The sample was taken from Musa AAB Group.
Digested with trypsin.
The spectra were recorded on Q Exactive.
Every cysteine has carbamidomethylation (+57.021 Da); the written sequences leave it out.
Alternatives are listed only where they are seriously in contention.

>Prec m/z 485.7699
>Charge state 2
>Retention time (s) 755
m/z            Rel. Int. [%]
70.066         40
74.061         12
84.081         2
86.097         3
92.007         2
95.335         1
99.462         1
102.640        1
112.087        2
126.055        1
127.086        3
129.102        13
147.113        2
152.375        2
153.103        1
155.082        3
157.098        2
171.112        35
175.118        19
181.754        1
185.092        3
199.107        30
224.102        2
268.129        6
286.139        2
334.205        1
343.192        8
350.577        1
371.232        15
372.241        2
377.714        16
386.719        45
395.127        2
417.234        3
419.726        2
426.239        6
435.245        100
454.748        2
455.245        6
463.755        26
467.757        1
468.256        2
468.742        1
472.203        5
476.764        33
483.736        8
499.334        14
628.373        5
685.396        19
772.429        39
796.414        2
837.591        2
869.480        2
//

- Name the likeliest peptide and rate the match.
  TPSGEKPVR - 0.99

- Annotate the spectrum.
  70.07 immonium P; 74.06 a1; 84.08 immonium K-NH3; 112.09 immonium R-NH3; 157.10 int. PS-CO; 171.11 a2; 175.12 y1; 185.09 int. PS; 199.11 b2; 268.13 b3-H2O; 286.14 b3; 377.71 y7-H2O++; 386.72 y7++; 426.24 y8-H2O++; 435.25 y8++; 472.20 b5; 476.76 p-H2O++; 499.33 y4; 628.37 y5; 685.40 y6; 772.43 y7; 796.41 b8; 869.48 y8